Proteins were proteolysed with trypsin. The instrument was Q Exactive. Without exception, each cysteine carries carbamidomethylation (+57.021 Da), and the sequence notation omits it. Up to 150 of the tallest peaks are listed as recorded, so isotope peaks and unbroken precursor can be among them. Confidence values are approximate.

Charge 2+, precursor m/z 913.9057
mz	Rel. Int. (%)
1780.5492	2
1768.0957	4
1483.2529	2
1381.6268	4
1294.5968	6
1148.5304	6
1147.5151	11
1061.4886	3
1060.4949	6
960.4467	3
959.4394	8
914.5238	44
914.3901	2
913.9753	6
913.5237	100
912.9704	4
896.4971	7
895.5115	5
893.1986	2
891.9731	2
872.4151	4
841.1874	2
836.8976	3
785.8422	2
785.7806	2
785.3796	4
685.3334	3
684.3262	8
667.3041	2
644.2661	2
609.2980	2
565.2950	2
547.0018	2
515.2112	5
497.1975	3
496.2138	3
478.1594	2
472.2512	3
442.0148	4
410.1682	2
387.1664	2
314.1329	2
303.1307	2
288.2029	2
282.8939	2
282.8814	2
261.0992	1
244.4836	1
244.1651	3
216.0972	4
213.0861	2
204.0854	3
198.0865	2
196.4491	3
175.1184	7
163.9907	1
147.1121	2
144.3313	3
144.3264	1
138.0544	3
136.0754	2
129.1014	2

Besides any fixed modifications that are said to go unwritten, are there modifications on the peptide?
No reportable modification.

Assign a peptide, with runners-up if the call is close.
ETTNSFSTSSTPDNNPK
Posterior probability: 0.99

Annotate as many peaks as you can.
147.1121 is y1+, 244.1651 is y2+, 472.2512 is y4+, 684.3262 is y6+, 785.3796 is y7+, 872.4151 is y8+, 959.4394 is y9+, 1060.4949 is y10+, 1147.5151 is y11+, 1294.5968 is y12+, 1381.6268 is y13+, 129.1014 is y1-H2O+, 667.3041 is y6-NH3+, 213.0861 is b2-H2O+, 314.1329 is b3-H2O+, 515.2112 is b5-H2O+, 198.0865 is internal TN-H2O, 216.0972 is internal TN, 303.1307 is internal TNS, 685.3334 is y6+ M+1, 960.4467 is y9+ M+1

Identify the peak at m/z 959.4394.
m/z 959.4394 is identified as y9+, representing the last 9 residues (SSTPDNNPK), charge 1+.

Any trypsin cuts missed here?
Missed cleavages: none.

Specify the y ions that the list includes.
y1, y2, y4, y6, y7, y8, y9, y10, y11, y12 and y13.